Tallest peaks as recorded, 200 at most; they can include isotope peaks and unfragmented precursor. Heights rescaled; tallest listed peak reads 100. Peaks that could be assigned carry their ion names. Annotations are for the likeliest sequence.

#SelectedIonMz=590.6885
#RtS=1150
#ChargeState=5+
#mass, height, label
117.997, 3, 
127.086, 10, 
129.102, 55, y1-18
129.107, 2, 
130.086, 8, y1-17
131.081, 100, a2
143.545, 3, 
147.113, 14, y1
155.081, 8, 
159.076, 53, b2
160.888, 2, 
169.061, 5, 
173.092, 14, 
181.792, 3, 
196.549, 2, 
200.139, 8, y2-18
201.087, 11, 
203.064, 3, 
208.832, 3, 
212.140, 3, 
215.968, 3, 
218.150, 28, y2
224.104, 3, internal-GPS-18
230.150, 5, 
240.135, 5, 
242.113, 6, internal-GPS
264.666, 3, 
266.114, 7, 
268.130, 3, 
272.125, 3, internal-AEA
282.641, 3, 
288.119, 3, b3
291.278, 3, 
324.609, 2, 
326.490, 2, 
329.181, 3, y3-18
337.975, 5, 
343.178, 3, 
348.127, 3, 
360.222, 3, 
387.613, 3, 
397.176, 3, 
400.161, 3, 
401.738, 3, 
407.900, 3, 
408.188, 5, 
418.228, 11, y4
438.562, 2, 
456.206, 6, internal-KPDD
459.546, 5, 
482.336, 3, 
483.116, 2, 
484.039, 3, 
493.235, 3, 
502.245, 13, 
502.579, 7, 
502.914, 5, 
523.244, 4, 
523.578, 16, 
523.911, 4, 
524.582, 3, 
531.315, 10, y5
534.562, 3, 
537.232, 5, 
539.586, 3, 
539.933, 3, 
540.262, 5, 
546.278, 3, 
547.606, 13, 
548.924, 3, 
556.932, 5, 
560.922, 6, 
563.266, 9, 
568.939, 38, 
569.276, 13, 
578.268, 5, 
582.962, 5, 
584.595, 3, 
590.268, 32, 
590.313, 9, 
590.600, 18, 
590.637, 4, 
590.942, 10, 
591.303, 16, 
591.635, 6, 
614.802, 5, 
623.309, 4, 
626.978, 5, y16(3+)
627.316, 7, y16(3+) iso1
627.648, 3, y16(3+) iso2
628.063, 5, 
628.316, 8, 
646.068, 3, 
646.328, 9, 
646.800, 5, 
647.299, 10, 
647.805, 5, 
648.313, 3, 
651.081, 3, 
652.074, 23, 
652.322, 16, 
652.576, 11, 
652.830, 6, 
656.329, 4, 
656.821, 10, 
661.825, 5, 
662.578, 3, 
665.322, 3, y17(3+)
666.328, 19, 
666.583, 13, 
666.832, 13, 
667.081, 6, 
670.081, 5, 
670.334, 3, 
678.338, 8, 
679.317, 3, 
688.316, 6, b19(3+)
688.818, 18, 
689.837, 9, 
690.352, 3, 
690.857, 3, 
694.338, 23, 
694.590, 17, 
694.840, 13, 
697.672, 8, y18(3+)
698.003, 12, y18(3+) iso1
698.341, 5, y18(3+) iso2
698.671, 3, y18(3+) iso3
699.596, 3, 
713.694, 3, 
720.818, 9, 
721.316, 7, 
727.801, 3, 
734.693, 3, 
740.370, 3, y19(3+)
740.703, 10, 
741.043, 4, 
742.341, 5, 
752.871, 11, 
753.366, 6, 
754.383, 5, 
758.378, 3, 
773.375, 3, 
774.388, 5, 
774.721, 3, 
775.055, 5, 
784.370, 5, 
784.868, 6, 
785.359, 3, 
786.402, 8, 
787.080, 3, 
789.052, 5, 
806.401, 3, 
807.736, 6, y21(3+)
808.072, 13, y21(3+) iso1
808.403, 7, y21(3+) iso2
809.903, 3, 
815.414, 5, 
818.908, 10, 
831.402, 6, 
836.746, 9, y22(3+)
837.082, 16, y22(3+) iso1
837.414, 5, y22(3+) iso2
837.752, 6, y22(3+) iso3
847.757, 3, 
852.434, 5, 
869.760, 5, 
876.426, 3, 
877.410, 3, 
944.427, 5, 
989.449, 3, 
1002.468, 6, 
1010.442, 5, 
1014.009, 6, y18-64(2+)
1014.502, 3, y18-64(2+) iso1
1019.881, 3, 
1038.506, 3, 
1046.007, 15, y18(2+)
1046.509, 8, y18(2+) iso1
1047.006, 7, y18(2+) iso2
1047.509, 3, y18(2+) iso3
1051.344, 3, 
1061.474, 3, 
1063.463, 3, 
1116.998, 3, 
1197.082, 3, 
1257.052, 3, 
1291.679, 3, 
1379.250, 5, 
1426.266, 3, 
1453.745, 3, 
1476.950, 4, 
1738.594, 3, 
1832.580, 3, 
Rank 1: SAEGPSTTKPDDKEQSKEM[Oxidation]NNKLAEAK
Probability correct: 0.90
Mods: oxidation on M19; Monoisotopic mass: 2948.4033 Da; Matched intensity: 33%; Bond coverage: 13 of 26; Taxon: Homo sapiens; Observed mass: 2948.406 Da

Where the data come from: Derived from Homo sapiens. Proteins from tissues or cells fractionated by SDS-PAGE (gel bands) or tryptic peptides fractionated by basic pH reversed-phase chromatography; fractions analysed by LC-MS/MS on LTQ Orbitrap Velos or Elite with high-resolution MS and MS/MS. Sample conditions: clinical group: histologically normal; time: adult; material: frontal cortex; extract: basic reversed-phase peptide fractionation; method: basic reversed-phase fractionation, LTQ Orbitrap Elite; fraction: 04. The peptides result from digestion with trypsin. Note that fragmentation was by HCD.